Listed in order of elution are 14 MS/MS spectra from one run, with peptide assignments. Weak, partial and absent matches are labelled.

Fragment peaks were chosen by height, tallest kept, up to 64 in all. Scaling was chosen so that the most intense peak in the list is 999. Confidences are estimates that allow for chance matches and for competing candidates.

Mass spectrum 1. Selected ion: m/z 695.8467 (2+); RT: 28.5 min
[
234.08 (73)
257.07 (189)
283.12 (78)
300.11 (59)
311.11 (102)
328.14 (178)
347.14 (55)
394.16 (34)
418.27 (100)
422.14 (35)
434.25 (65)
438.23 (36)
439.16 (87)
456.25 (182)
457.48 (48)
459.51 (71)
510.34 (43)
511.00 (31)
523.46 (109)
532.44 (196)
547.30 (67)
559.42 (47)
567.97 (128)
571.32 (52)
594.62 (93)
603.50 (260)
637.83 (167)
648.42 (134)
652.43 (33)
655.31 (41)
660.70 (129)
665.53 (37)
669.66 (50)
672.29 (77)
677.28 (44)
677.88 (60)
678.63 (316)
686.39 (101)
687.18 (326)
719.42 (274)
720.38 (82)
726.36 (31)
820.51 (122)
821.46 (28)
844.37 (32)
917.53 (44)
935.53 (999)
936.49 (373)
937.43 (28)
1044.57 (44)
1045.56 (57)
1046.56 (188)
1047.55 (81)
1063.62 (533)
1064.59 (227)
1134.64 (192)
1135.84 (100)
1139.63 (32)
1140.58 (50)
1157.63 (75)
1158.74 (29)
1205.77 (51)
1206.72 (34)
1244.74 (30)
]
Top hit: ANAAQN[Deamidated]TATEALSK [99%]
Formula: C56H95N17O24 | Precursor error: +3.8 ppm
What each peak is:
- 234.08: y2
- 257.07: b3
- 311.11: b4-17
- 328.14: b4
- 347.14: y3
- 418.27: y4
- 438.23: b5-18
- 439.16: b5-17
- 456.25: b5
- 523.46: y10-18^2
- 532.44: y10^2
- 547.30: y5
- 567.97: y11^2
- 571.32: b6
- 603.50: y12^2
- 648.42: y6
- 655.31: b7-17
- 660.70: y13^2
- 672.29: b7
- 687.18: p-18^2
- 719.42: y7
- 720.38: y7 13C
- 726.36: b8-17
- 820.51: y8
- 821.46: y8 13C
- 844.37: b9
- 917.53: y9-18
- 935.53: y9
- 936.49: y9 13C
- 1044.57: b11
- 1045.56: y10-18
- 1046.56: y10-17
- 1047.55: y10-17 13C
- 1063.62: y10
- 1064.59: y10 13C
- 1134.64: y11
- 1135.84: y11 13C
- 1139.63: b12-18
- 1140.58: b12-17
- 1157.63: b12
- 1158.74: b12 13C
- 1205.77: y12
- 1206.72: y12 13C
- 1244.74: b13

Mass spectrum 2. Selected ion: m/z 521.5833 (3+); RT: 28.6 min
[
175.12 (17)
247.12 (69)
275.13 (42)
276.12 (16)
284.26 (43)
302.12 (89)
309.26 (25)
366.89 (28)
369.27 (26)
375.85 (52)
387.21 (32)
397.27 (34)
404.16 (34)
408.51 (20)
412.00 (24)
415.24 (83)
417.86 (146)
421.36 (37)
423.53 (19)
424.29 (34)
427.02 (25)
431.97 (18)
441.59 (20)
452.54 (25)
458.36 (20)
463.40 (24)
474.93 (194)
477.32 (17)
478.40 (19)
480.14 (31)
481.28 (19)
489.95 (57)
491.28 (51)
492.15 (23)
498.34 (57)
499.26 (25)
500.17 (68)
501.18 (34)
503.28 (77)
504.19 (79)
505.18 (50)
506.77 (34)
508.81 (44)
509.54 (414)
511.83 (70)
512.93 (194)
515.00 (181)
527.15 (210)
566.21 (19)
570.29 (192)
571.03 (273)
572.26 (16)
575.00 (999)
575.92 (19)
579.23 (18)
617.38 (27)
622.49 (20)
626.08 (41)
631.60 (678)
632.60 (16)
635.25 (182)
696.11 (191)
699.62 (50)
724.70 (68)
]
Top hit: N[Deamidated]GEITVTDDQGREK [95%]
Formula: C62H103N19O28 | Precursor error: +3.9 ppm
What each peak is:
- 302.12: b3
- 415.24: b4 or y3-17
- 424.29: y7^2
- 474.93: y8^2
- 575.00: y10^2
- 617.38: y5
- 631.60: y11^2
- 635.25: b12-18^2
- 696.11: y12^2

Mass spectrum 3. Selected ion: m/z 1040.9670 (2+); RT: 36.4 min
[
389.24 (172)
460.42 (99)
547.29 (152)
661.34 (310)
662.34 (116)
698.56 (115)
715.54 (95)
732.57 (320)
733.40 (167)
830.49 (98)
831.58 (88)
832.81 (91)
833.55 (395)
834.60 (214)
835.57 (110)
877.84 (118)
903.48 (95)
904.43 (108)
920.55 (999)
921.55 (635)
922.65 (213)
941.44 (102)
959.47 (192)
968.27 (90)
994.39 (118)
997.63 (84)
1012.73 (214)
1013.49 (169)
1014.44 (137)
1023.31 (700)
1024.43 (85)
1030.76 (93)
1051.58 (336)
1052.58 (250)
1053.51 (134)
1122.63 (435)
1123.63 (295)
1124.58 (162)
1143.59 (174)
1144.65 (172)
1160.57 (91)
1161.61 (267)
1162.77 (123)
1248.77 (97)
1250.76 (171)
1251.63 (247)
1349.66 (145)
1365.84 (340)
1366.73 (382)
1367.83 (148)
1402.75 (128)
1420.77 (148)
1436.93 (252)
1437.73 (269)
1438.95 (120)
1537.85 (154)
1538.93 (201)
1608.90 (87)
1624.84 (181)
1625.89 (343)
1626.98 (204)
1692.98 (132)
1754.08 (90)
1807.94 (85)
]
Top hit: ANAAQSTADQ[Deamidated]AMSTANSANQK [90%] or ANAAQ[Deamidated]STADQAMSTANSANQK [5%]
Formula: C80H133N27O36S | Precursor error: +3.2 ppm
What each peak is (best match):
- 389.24: y3
- 460.42: y4
- 547.29: y5
- 661.34: y6
- 662.34: y6 13C
- 698.56: b8-17
- 715.54: b8
- 732.57: y7
- 733.40: y7 13C
- 830.49: b9
- 833.55: y8
- 834.60: y8 13C
- 903.48: y9-17
- 920.55: y9
- 921.55: y9 13C
- 941.44: b10-18
- 959.47: b10
- 1051.58: y10
- 1052.58: y10 13C
- 1122.63: y11
- 1123.63: y11 13C
- 1143.59: b12-18
- 1161.61: b12
- 1162.77: b12 13C
- 1251.63: y12
- 1349.66: b14
- 1366.73: y13
- 1367.83: y13 13C
- 1402.75: b15-18
- 1420.77: b15
- 1437.73: y14
- 1625.89: y16
- 1626.98: y16 13C

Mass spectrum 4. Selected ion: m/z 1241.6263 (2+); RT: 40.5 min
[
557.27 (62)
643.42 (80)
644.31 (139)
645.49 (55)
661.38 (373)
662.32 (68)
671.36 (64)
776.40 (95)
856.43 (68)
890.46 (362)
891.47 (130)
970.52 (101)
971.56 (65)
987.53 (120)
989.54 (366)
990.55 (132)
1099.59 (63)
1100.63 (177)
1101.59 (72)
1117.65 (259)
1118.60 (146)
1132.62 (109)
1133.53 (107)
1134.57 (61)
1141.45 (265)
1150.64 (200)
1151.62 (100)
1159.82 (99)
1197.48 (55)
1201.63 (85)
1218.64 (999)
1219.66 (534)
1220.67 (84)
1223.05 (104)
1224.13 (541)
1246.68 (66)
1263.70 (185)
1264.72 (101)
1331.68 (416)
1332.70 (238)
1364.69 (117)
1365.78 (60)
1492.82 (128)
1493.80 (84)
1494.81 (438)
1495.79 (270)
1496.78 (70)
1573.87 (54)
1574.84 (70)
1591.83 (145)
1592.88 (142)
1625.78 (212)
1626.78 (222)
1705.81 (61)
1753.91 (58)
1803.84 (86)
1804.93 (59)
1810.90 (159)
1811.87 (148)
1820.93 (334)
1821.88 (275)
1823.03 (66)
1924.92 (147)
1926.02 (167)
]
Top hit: VTKVENGQMYITQVNDQGETVK as its M+1 isotope [99%]
Formula: C105H173N29O38S
What each peak is:
- 557.27: b5
- 643.42: a6 or y6-18
- 644.31: y6-17
- 645.49: y6-17 13C
- 661.38: y6
- 662.32: y6 13C
- 671.36: b6
- 776.40: y7
- 856.43: b8
- 890.46: y8
- 891.47: y8 13C
- 970.52: b9-17
- 987.53: b9
- 989.54: y9
- 990.55: y9 13C
- 1099.59: y10-18
- 1100.63: y10-17
- 1101.59: y10-17 13C
- 1117.65: y10
- 1118.60: y10 13C
- 1132.62: b10-18
- 1141.45: y20^2
- 1150.64: b10
- 1151.62: b10 13C
- 1201.63: y11-17
- 1218.64: y11
- 1219.66: y11 13C
- 1246.68: b11-17
- 1263.70: b11
- 1264.72: b11 13C
- 1331.68: y12
- 1332.70: y12 13C
- 1364.69: b12
- 1365.78: b12 13C
- 1492.82: b13
- 1493.80: b13 13C
- 1494.81: y13
- 1495.79: y13 13C
- 1573.87: b14-18
- 1574.84: b14-17
- 1591.83: b14
- 1592.88: b14 13C
- 1625.78: y14
- 1626.78: y14 13C
- 1705.81: b15
- 1753.91: y15
- 1803.84: b16-17
- 1804.93: b16-17 13C
- 1810.90: y16
- 1811.87: y16 13C
- 1820.93: b16
- 1821.88: b16 13C
- 1924.92: y17
- 1926.02: y17 13C

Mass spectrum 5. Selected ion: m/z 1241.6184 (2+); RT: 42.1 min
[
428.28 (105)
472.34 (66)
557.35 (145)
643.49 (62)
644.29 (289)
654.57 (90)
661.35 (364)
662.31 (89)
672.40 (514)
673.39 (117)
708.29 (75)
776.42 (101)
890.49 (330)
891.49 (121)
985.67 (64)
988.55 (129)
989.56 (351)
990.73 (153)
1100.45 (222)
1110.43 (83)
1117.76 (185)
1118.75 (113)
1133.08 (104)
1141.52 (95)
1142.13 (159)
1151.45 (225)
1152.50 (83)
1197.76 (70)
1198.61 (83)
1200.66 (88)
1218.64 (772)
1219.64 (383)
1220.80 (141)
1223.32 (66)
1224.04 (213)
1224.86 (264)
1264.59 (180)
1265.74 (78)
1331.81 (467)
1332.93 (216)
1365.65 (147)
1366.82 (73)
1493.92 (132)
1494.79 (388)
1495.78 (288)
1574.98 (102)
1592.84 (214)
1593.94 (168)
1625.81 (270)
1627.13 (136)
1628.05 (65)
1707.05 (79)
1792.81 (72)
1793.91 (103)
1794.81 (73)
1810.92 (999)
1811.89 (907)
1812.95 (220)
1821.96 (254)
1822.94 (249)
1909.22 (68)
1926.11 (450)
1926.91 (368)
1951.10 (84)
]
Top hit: VTKVEN[Deamidated]GQMYITQVNDQGETVK [95%]
Formula: C105H172N28O39S | Precursor error: +6.7 ppm
What each peak is:
- 428.28: b4
- 557.35: b5
- 643.49: y6-18
- 644.29: y6-17 or a6
- 661.35: y6
- 662.31: y6 13C
- 672.40: b6
- 673.39: b6 13C
- 776.42: y7
- 890.49: y8
- 891.49: y8 13C
- 988.55: b9
- 989.56: y9
- 990.73: y9 13C
- 1117.76: y10
- 1118.75: y10 13C
- 1141.52: y20^2
- 1151.45: b10
- 1152.50: b10 13C
- 1200.66: y11-18
- 1218.64: y11
- 1219.64: y11 13C
- 1264.59: b11
- 1265.74: b11 13C
- 1331.81: y12
- 1332.93: y12 13C
- 1365.65: b12
- 1366.82: b12 13C
- 1493.92: b13
- 1494.79: y13
- 1495.78: y13 13C
- 1592.84: b14
- 1593.94: b14 13C
- 1625.81: y14
- 1707.05: b15
- 1792.81: y16-18
- 1793.91: y16-17 or a16
- 1810.92: y16
- 1811.89: y16 13C
- 1821.96: b16
- 1822.94: b16 13C
- 1926.11: y17
- 1926.91: y17 13C

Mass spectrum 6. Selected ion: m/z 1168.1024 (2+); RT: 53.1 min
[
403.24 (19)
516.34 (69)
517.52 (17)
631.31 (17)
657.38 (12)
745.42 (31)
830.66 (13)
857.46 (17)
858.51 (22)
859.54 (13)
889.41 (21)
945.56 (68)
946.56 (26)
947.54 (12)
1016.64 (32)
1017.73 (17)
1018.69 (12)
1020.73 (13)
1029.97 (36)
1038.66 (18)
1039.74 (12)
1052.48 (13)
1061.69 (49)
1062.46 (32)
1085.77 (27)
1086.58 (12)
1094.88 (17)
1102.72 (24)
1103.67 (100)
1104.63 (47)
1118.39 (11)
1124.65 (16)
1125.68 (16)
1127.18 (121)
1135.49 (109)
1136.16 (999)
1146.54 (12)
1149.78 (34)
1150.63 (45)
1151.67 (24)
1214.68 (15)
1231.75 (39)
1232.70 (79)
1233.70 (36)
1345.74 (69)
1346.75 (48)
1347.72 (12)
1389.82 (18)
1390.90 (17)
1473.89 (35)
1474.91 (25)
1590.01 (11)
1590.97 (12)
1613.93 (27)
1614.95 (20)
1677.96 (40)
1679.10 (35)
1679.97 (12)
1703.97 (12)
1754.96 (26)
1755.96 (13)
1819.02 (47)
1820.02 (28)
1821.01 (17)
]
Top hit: VISEEVGM[Oxidation]KLESASLNDLGQAK as its M+1 isotope [99%]
Formula: C98H168N26O37S
What each peak is:
- 516.34: y5
- 517.52: y5 13C
- 745.42: y7
- 858.51: y8
- 859.54: y8 13C
- 945.56: y9
- 946.56: y9 13C
- 1016.64: y10
- 1017.73: y10 13C
- 1061.69: y20^2
- 1102.72: b10
- 1103.67: y11
- 1104.63: y11 13C
- 1231.75: b11
- 1232.70: y12
- 1233.70: y12 13C
- 1345.74: y13
- 1346.75: y13 13C
- 1389.82: b13
- 1390.90: b13 13C
- 1473.89: y14
- 1474.91: y14 13C
- 1677.96: y16
- 1679.10: y16 13C
- 1703.97: b16
- 1819.02: b17
- 1820.02: b17 13C

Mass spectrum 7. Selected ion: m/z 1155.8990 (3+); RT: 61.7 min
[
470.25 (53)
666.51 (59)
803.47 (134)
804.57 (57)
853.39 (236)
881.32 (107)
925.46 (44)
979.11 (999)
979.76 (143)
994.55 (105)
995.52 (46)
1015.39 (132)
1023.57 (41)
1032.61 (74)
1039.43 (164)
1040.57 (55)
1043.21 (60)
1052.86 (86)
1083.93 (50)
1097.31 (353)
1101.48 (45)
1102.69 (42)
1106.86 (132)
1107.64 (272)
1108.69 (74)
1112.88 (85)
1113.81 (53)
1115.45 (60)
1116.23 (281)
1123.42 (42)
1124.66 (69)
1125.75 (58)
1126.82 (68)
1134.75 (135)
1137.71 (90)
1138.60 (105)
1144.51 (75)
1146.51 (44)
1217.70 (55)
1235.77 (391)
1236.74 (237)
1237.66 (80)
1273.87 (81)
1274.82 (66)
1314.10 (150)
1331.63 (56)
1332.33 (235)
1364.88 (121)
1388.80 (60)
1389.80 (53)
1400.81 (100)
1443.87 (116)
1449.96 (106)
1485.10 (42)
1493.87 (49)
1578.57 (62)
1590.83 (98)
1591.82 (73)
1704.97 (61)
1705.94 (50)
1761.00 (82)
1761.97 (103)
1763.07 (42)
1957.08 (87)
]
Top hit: SEYTVREELKPSGLDGISDDQINDHWGLYK as its M+1 isotope [25%] or anything else [75%]
What each peak is:
- 666.51: y5
- 803.47: y6
- 804.57: y6 13C
- 853.39: b15^2
- 881.32: y15^2 or b16^2
- 994.55: b8
- 995.52: b8 13C
- 1023.57: y18^2
- 1032.61: y8
- 1039.43: b19^2
- 1052.86: b28^3
- 1083.93: y28^3
- 1107.64: b9
- 1108.69: b9 13C
- 1126.82: y29^3
- 1235.77: b10
- 1236.74: b10 13C
- 1273.87: y10
- 1274.82: y10 13C
- 1331.63: b24^2
- 1388.80: y11
- 1389.80: y11 13C
- 1578.57: b28^2
- 1590.83: y13
- 1591.82: y13 13C
- 1704.97: b15
- 1705.94: b15 13C
- 1761.00: y15
- 1761.97: b16
- 1763.07: b16 13C

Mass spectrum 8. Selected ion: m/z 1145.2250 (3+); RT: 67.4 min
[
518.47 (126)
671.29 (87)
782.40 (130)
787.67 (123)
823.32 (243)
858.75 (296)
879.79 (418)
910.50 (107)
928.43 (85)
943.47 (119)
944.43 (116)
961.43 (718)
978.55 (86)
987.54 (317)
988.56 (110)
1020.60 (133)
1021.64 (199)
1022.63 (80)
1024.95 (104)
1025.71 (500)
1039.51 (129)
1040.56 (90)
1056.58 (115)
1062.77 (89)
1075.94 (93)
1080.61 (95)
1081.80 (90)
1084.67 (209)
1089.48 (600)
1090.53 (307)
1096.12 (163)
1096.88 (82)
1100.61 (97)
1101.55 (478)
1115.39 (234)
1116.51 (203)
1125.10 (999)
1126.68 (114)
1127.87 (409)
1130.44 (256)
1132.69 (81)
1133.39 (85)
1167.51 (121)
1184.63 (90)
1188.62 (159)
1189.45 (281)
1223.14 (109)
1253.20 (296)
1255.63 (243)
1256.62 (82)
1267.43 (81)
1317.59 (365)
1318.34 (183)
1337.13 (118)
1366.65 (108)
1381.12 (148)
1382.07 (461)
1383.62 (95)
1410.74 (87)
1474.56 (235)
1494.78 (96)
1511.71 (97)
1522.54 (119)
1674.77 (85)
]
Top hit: GGFQPLHLHPVN[Deamidated]FEALYQQAQQEQGQHTTQ as its M+1 isotope [65%] or GGFQ[Deamidated]PLHLHPVNFEALYQQAQQEQGQHTTQ as its M+1 isotope [25%]
What each peak is (best match):
- 671.29: y6
- 782.40: y7-17
- 823.32: b15^2
- 879.79: b16^2
- 910.50: y8-18
- 928.43: y8
- 961.43: b17^2
- 987.54: b9
- 988.56: b9 13C
- 1025.71: b18^2
- 1039.51: y9-17
- 1040.56: y9-17 13C
- 1056.58: y9
- 1062.77: b28^3
- 1080.61: b19-18^2
- 1084.67: b10
- 1089.48: b19^2
- 1125.10: b20^2
- 1167.51: y10-17
- 1184.63: y10
- 1189.45: b21^2
- 1253.20: b22^2
- 1255.63: y11
- 1256.62: y11 13C
- 1317.59: b23^2
- 1366.65: y12-17
- 1382.07: b24^2
- 1383.62: y12
- 1474.56: b26^2
- 1494.78: y13-17
- 1511.71: y13
- 1522.54: y26^2
- 1674.77: y14

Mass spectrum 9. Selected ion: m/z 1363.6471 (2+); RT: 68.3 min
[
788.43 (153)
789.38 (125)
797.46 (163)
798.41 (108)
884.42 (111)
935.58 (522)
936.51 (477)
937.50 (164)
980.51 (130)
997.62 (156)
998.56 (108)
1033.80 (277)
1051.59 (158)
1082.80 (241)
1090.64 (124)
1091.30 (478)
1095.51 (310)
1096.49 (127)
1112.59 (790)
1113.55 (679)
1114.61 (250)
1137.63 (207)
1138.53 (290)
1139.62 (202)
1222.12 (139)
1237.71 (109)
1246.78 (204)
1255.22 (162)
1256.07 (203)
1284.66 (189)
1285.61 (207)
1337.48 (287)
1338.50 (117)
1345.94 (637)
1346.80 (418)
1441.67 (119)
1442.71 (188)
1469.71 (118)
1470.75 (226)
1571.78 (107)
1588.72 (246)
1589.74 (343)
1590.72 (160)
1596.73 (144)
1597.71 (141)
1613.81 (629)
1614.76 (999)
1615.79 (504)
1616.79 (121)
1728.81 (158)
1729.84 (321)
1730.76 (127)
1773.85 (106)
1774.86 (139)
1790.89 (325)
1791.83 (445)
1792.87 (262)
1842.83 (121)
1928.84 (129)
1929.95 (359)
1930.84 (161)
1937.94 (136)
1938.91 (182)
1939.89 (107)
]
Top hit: IGIFDNHSLDGSNAFSDFGTNALN[Deamidated]AK [40%] or IGIFDNHSLDGSNAFSDFGTN[Deamidated]ALNAK [30%] or IGIFDNHSLDGSN[Deamidated]AFSDFGTNALNAK [15%] or anything else [15%]
What each peak is (best match):
- 797.46: b7
- 798.41: b7 13C
- 884.42: b8
- 980.51: b9-17
- 997.62: b9
- 998.56: b9 13C
- 1051.59: y10
- 1091.30: y21^2
- 1095.51: b10-17
- 1096.49: b10-17 13C
- 1112.59: b10
- 1113.55: b10 13C
- 1138.53: y11
- 1139.62: y11 13C
- 1222.12: y23^2
- 1255.22: b24^2
- 1285.61: y12
- 1441.67: b14
- 1470.75: y14
- 1571.78: b15-17
- 1588.72: b15
- 1596.73: y16-18
- 1614.76: y16
- 1615.79: y16 13C
- 1729.84: y17
- 1730.76: y17 13C
- 1773.85: b17-17
- 1774.86: b17-17 13C
- 1790.89: b17
- 1791.83: b17 13C
- 1842.83: y18
- 1929.95: y19
- 1930.84: y19 13C
- 1937.94: b18
- 1938.91: b18 13C

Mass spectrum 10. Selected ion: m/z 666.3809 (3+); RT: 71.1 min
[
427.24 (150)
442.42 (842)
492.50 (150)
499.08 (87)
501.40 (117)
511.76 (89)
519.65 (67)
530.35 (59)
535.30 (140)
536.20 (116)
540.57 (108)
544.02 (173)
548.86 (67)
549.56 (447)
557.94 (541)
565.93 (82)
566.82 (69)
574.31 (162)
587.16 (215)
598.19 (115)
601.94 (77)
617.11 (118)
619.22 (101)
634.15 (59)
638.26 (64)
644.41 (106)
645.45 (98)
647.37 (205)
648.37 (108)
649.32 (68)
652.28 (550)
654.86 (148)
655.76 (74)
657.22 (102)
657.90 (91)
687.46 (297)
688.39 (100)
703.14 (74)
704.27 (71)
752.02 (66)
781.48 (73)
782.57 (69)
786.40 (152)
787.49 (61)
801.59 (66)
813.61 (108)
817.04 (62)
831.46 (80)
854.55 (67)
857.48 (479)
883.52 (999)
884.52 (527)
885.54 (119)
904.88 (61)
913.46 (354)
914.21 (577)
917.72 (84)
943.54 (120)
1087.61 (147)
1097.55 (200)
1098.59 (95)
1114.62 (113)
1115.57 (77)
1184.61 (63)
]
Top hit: [Carbamyl]-KISNIRDMLPVLEQVAK [40%] or anything else [60%]
What each peak is:
- 427.24: y4-18
- 442.42: y8^2
- 499.08: y9^2
- 501.40: b8^2
- 548.86: b9-18^2
- 557.94: b9^2
- 574.31: y5
- 687.46: y6
- 688.39: y6 13C
- 786.40: y7
- 787.49: y7 13C
- 813.61: y14^2
- 883.52: y8
- 884.52: y8 13C
- 913.46: y16^2
- 1114.62: b9
- 1115.57: b9 13C

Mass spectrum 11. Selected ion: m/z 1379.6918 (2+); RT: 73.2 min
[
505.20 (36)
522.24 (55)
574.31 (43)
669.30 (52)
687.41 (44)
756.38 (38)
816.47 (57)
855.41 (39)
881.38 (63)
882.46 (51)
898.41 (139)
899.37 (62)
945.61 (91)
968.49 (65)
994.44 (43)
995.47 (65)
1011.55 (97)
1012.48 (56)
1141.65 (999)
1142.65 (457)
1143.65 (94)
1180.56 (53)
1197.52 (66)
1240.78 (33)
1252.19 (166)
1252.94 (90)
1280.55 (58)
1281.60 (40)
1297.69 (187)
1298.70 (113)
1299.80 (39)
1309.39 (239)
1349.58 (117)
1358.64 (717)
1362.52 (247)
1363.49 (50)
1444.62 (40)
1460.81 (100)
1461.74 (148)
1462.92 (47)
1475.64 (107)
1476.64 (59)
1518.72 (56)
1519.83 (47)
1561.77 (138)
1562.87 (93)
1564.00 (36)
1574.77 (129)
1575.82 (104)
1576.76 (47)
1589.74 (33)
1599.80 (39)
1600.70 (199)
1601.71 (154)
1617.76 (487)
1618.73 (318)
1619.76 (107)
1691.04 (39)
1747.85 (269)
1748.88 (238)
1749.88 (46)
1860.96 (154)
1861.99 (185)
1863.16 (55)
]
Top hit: [Carbamyl]-VIHEFGGDIGETYGVPVEEIQEGIK [85%] or anything else [15%]
Formula: C123H188N30O42 | Precursor error: +7.0 ppm
What each peak is:
- 505.20: b4-17
- 522.24: b4
- 574.31: y5
- 669.30: b5
- 687.41: y6
- 816.47: y7
- 881.38: b8-17
- 898.41: b8
- 899.37: b8 13C
- 945.61: y8
- 994.44: b9-17
- 1011.55: b9
- 1012.48: b9 13C
- 1141.65: y10
- 1142.65: y10 13C
- 1180.56: b11-17
- 1197.52: b11
- 1240.78: y11
- 1252.19: y23^2
- 1280.55: b12-18
- 1297.69: y12
- 1444.62: b13-17
- 1460.81: y13
- 1461.74: b13
- 1462.92: b13 13C
- 1518.72: b14
- 1519.83: b14 13C
- 1561.77: y14
- 1562.87: y14 13C
- 1589.74: a15
- 1599.80: b15-18
- 1600.70: b15-17
- 1601.71: b15-17 13C
- 1617.76: b15
- 1618.73: b15 13C
- 1747.85: y16
- 1748.88: y16 13C
- 1860.96: y17
- 1861.99: y17 13C

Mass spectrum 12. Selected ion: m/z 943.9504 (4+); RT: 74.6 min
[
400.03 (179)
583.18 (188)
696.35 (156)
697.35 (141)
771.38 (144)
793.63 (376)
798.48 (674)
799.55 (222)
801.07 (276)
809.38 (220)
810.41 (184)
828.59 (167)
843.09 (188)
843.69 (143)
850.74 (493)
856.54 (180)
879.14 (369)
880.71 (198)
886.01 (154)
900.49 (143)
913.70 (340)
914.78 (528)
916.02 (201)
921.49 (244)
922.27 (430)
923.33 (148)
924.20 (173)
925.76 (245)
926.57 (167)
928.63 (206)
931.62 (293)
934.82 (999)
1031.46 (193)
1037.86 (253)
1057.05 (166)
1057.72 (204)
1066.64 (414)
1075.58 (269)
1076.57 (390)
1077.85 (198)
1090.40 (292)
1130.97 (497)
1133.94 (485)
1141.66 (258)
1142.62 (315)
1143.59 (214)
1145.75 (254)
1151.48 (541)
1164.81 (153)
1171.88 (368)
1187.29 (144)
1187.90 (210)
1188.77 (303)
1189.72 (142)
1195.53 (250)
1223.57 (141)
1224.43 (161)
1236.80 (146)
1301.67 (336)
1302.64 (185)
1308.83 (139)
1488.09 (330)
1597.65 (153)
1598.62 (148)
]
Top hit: LFLMAGDQKVEHLNDDFVGGN[Deamidated]VASDDADPEHLFR [65%] or LFLMAGDQKVEHLN[Deamidated]DDFVGGNVASDDADPEHLFR [10%] or LFLMAGDQ[Deamidated]KVEHLNDDFVGGNVASDDADPEHLFR [5%] or anything else [20%]
What each peak is (best match):
- 400.03: y6^2
- 798.48: y6
- 799.55: y6 13C
- 856.54: b15^2
- 900.49: y17^2
- 913.70: y7
- 924.20: y25^3
- 1031.46: y19^2
- 1066.64: y29^3
- 1090.40: y30^3
- 1133.94: y31^3
- 1142.62: b21-18^2
- 1151.48: b21^2 or b32^3
- 1171.88: y32^3
- 1236.80: b23^2
- 1301.67: y11
- 1302.64: y11 13C
- 1488.09: b28^2

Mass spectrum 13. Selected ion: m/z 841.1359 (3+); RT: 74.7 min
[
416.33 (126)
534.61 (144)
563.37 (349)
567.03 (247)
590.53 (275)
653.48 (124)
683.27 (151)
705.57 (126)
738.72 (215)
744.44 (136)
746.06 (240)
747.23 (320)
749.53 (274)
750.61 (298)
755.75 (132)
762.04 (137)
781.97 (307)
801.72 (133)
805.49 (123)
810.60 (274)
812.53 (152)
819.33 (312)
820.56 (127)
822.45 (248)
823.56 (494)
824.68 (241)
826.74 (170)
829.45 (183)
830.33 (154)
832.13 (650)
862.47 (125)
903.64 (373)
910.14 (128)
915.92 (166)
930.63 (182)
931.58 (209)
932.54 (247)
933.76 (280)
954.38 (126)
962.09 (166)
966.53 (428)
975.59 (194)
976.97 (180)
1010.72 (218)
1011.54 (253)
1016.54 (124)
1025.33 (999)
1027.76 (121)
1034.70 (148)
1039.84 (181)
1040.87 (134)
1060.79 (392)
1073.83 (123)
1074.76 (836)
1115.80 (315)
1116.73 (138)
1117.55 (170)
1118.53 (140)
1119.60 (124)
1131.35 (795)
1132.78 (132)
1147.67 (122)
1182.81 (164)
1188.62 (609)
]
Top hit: RAIEEPLRQIVAN[Deamidated]AGGEGSVVLNK [70%] or RAIEEPLRQ[Deamidated]IVANAGGEGSVVLNK [15%] or anything else [15%]
What each peak is (best match):
- 653.48: b11^2
- 781.97: b14^2
- 810.60: b15^2
- 903.64: b17^2
- 962.09: y19^2
- 966.53: b19-18^2
- 975.59: b19^2
- 1025.33: b20^2
- 1074.76: b21^2
- 1131.35: b22^2
- 1147.67: y22^2
- 1188.62: b23^2 or b10-18

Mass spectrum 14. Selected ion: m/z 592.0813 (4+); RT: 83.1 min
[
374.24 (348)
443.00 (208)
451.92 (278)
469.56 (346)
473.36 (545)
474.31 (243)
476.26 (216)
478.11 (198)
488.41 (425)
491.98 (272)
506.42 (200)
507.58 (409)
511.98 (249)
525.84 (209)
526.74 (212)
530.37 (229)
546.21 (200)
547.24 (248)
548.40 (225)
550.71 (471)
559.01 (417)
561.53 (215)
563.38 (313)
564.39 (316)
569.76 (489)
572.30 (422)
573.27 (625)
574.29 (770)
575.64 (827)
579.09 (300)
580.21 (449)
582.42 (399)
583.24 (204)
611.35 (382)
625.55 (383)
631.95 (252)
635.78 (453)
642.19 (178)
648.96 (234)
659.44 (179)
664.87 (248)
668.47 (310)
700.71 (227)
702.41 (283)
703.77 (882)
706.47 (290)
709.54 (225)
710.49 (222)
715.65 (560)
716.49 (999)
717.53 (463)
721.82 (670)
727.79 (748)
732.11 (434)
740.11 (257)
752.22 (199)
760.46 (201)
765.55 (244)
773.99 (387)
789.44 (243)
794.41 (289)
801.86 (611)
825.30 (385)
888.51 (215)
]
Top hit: AIEEPLRQIVANAGGEGSVVLNK as its M+1 isotope [95%]
Formula: C102H174N30O34
What each peak is:
- 374.24: y3
- 451.92: y9^2
- 473.36: y4
- 525.84: b9^2
- 572.30: y5
- 573.27: y12^2
- 611.35: b11^2
- 659.44: y6
- 703.77: b13^2
- 716.49: y7
- 717.53: y7 13C
- 732.11: b14^2
- 760.46: b15^2
- 825.30: b16^2

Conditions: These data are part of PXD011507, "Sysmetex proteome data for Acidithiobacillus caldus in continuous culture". Sample origin: Acidithiobacillus caldus. Digested with trypsin. MS instrument: LTQ Orbitrap Elite | fragmentation: CID. Fragment masses are of low resolution, good to about 0.5 m/z.